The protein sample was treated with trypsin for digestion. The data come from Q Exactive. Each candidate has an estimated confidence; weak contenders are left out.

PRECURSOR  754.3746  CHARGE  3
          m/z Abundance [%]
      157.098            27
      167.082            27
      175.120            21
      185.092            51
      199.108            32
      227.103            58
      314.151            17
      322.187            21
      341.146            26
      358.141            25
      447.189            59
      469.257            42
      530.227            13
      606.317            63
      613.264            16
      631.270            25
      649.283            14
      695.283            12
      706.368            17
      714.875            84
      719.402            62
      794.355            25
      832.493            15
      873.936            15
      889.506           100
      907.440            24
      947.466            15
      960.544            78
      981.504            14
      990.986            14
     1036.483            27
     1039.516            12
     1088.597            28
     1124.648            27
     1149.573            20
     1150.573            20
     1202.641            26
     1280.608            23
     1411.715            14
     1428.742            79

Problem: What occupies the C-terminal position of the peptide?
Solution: Arginine (R).

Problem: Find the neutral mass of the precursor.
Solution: Taking the proton mass 1.00728 off the m/z and then multiplying by 3 gives 2260.102 Da.

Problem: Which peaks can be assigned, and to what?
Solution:
ion	m/z
y(1) +R	175.120
y(2) +F	322.187
y(3) +F	469.257
y(4) +H	606.317
y(5) +L	719.402
y(6) +I	832.493
y(7) +G	889.506
y(8) +A	960.544
y(9) +Q	1088.597
y(10) +N	1202.641
y(12) +PE	1428.742
y(12)++	714.875
b(2) +(+42.01)-AA	185.092
b(6)	631.270
y(12)-NH3	1411.715
y(12)-NH3++	706.368
b(2)-H2O	167.082
b(6)-H2O	613.264
a(2)	157.098
int(TP)	199.108
int(PE)	227.103
int(PEN)	341.146
int(PSFD)	447.189
int(PSFDTT)	649.283

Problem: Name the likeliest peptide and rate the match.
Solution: (+42.01)-AAPSFDTTPENQAGILHFFR - 99%